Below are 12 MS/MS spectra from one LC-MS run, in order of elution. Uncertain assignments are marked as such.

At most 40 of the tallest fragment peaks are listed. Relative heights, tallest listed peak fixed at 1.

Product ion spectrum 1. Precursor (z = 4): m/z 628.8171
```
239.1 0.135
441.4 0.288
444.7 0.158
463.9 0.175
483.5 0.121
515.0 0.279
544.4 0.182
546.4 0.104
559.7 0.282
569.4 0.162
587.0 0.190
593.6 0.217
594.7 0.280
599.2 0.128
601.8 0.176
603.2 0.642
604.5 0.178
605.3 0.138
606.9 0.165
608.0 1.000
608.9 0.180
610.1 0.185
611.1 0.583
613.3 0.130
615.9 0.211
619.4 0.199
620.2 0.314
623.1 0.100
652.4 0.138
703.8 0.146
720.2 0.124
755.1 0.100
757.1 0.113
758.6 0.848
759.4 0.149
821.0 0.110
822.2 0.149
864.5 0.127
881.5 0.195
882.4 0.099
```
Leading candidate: no confident match

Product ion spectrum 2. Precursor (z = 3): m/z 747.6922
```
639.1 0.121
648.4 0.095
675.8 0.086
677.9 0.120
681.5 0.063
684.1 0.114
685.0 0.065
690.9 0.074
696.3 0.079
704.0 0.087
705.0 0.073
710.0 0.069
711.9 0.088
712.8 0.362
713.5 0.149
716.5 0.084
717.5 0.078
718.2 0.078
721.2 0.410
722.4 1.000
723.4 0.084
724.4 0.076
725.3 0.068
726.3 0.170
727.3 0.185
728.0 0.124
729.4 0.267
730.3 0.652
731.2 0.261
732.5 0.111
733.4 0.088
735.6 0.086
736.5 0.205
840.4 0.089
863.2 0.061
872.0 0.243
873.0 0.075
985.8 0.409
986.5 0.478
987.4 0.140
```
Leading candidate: NGVDINTC[Carbamidomethyl]NQN[Deamidated]GLN[Deamidated]GLHLASK
Match confidence: long shot, 30%
Alternatives: NGVDINTC[Carbamidomethyl]N[Deamidated]QNGLN[Deamidated]GLHLASK, long shot, 5%; something else, likely, 65%
Identified fragments (best match): y8 at 840.4, y16(2+) at 872.0, y18(2+) at 985.8, b7-18 at 696.3

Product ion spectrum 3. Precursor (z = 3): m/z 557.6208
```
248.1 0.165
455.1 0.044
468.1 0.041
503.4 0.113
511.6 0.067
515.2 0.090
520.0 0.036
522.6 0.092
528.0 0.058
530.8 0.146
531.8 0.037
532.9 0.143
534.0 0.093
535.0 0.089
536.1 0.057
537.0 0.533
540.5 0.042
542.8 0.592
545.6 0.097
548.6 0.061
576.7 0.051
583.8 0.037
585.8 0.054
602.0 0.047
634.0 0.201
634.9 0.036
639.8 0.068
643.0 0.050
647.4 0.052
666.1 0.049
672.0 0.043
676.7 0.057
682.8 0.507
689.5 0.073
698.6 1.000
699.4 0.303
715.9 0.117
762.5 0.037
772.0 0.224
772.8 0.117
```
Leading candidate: [Carbamidomethyl]-AFEDELRGLDAHLK
Match confidence: very likely, 85%
Alternatives: something else, long shot, 15%
Identified fragments: y4 at 468.1, y11(2+) at 634.0, y12(2+) at 698.6, y13(2+) at 772.0, y13(3+) at 515.2, b6 at 762.5, a2 at 248.1

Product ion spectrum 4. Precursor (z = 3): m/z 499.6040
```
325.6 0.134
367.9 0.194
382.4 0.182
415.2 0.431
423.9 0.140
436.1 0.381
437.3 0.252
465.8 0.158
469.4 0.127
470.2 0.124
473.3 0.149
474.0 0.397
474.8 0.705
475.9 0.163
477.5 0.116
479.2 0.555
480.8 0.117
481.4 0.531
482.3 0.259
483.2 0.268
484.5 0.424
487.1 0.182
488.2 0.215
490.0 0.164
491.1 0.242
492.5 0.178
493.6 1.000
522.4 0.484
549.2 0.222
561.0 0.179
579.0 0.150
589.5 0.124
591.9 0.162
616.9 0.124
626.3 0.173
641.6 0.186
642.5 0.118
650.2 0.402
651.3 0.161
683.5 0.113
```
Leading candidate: [Carbamidomethyl]-RGQSFTITLNFR
Match confidence: long shot, 35%
Alternatives: something else, likely, 65%
Identified fragments: y3 at 436.1, y4 at 549.2, y5 at 650.2, y6(2+) at 382.4, b6(2+) at 367.9, b8(2+) at 474.8, prec-18(3+) at 493.6, y5 iso1 at 651.3

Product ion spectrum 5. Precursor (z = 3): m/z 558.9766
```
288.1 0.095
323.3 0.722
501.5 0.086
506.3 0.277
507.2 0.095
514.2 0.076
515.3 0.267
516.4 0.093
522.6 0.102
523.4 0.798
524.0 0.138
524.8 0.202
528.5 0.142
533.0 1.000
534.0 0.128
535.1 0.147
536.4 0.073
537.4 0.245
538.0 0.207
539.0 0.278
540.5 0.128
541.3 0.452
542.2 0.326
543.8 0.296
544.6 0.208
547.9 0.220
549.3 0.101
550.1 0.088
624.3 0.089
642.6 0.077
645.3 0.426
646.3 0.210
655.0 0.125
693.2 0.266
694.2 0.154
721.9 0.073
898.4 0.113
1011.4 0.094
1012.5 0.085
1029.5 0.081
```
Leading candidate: ELESLSKELPPYLR via the M+1 peak
Match confidence: toss-up, 60%
Alternatives: something else, toss-up, 40%
Identified fragments: y2 at 288.1, y5 at 645.3, y5(2+) at 323.3, b9 at 1029.5, b9(2+) at 515.3, b8-18 at 898.4, b9-18(2+) at 506.3, y5 iso1 at 646.3

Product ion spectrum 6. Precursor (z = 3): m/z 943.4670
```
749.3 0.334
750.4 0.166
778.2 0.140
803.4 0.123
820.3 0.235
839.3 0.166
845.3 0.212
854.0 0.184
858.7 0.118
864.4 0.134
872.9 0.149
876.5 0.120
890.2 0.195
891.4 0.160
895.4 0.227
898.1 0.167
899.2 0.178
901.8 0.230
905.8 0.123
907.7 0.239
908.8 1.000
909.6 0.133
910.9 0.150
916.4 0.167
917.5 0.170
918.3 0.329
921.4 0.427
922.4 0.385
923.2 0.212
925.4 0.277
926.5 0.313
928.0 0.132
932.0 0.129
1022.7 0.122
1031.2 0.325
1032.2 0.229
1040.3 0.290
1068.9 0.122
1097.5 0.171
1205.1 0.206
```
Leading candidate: SRQDLFAVDTQTGSVTSLTAGGSAGSWK via the M+1 peak
Match confidence: very likely, 85%
Alternatives: something else, long shot, 15%
Identified fragments: y8 at 749.3, y9 at 820.3, y10 at 921.4, b8 at 917.5, b16(2+) at 854.0, b20(2+) at 1040.3, b20-18(2+) at 1031.2, b15(2+) or y9-17 at 803.4, y8 iso1 at 750.4

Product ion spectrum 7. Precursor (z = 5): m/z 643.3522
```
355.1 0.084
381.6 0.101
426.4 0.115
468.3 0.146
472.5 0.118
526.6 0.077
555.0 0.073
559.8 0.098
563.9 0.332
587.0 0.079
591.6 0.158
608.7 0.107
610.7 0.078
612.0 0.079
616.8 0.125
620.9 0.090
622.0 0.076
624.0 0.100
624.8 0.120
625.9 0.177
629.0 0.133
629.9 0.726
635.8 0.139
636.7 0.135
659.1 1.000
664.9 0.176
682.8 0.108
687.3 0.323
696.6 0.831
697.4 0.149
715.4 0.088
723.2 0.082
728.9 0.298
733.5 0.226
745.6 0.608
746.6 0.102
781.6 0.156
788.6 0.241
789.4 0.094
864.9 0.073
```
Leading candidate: none found

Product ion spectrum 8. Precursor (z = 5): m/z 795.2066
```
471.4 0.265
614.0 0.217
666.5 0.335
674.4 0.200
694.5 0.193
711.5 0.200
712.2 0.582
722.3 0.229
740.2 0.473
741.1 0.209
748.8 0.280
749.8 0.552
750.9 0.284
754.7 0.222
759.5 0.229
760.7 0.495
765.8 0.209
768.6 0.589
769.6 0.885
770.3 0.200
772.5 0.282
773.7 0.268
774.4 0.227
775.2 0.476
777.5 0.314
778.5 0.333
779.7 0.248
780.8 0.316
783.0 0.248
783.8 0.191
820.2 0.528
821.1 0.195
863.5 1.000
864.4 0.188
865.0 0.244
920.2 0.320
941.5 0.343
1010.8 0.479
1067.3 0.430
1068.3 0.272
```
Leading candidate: unassigned

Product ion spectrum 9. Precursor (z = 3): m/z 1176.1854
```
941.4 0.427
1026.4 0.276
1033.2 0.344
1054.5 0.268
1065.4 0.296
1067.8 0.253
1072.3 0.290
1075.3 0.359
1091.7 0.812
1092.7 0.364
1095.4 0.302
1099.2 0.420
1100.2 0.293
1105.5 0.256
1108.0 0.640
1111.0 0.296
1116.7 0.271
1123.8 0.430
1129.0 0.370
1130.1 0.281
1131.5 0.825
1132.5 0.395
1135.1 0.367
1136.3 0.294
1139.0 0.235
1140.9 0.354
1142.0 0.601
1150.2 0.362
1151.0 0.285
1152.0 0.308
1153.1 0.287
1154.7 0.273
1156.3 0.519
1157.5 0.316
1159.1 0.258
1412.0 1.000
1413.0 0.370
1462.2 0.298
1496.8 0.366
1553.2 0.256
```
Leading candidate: [Carbamidomethyl]-ADYQAVDDEIEANIEEIDANEEDIDDGFRR
Match confidence: long shot, 30%
Alternatives: something else, likely, 70%
Identified fragments: y19(2+) at 1111.0, y24(2+) at 1412.0, y28(3+) at 1095.4, y9-17 at 1105.5, y26(2+) or b26(2+) at 1496.8

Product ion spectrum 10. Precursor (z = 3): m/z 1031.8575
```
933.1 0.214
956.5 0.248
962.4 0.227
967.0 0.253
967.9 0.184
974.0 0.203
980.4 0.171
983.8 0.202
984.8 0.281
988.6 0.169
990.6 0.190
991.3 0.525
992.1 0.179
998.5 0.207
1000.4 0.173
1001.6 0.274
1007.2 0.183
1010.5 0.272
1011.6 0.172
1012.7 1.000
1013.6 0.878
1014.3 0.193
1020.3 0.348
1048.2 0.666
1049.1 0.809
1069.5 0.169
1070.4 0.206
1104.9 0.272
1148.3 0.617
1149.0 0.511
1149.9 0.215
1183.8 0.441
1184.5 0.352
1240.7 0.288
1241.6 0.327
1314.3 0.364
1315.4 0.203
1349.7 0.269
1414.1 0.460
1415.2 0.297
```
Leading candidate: EHEAFLASLAGAQEDFNYLLELDKQIK via the M+1 peak
Match confidence: likely, 75%
Alternatives: EHEAFLASLAGAQEDFN[Deamidated]YLLELDKQIK, long shot, 5%; something else, long shot, 20%
Identified fragments (best match): y17(2+) at 1012.7, y18(2+) at 1048.2, y19(2+) at 1104.9, y20(2+) at 1148.3, y21(2+) at 1183.8, y22(2+) at 1240.7, y24(2+) at 1349.7, y25(2+) at 1414.1, b9 at 998.5, b10 at 1069.5, b9-18 at 980.4, b18-18(2+) or y26(3+) at 988.6

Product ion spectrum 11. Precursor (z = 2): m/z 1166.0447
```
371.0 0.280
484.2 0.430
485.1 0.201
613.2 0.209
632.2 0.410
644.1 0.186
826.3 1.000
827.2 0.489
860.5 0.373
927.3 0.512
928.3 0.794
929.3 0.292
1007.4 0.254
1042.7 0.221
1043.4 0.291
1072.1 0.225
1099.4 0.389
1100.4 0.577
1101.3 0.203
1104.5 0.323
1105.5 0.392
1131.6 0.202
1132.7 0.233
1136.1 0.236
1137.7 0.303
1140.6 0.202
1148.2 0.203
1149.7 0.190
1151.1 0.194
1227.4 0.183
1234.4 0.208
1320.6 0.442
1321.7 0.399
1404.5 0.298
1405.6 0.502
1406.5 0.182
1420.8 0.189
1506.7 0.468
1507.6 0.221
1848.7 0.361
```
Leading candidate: [Carbamidomethyl]-ASLSFWELLQGDPWC[Carbamidomethyl]PDPR
Match confidence: long shot, 35%
Alternatives: something else, likely, 65%
Identified fragments: y4 at 484.2, y5 at 644.1, y7 at 927.3, y9 at 1099.4, y10 at 1227.4, b9 at 1104.5, b12 at 1404.5

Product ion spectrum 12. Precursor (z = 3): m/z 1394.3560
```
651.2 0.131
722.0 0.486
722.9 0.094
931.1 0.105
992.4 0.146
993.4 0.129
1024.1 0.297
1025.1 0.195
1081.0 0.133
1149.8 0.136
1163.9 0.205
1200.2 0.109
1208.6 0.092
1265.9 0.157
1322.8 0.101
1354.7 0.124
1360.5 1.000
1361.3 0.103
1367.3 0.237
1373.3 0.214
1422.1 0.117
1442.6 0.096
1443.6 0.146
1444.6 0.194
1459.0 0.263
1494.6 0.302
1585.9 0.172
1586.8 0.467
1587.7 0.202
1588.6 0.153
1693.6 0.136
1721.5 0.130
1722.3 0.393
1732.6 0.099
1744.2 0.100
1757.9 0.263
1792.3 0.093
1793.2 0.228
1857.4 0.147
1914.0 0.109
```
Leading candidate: QNLLQAAGNVGQASGELLQQ[Deamidated]IGESDTDPHFQDVLM[Oxidation]QLAK
Match confidence: long shot, 20%
Alternatives: QNLLQAAGNVGQASGELLQ[Deamidated]QIGESDTDPHFQDVLM[Oxidation]QLAK, long shot, 20%; QN[Deamidated]LLQAAGNVGQASGELLQQIGESDTDPHFQDVLM[Oxidation]QLAK, long shot, 5%; QNLLQAAGNVGQASGELLQQIGESDTDPHFQDVLM[Oxidation]QLAK via the M+1 peak, long shot, 5%; something else, toss-up, 50%
Identified fragments (best match): y10 at 1208.6, y12 at 1442.6, y12(2+) at 722.0, y16(2+) at 931.1, y18(2+) at 1024.1, y19(2+) at 1081.0, y26(2+) at 1459.0, y27(2+) at 1494.6, y29(2+) at 1586.8, y31(2+) at 1693.6, y34(2+) at 1793.2, y35(2+) at 1857.4, y21-18(2+) at 1200.2, b6-17 at 651.2, b10-17 at 992.4, y22(2+) or b13 at 1265.9

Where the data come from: Cleavage enzyme: trypsin. The method of fragmentation was CID. Low-resolution MS/MS; allow 0.5 m/z on fragment masses.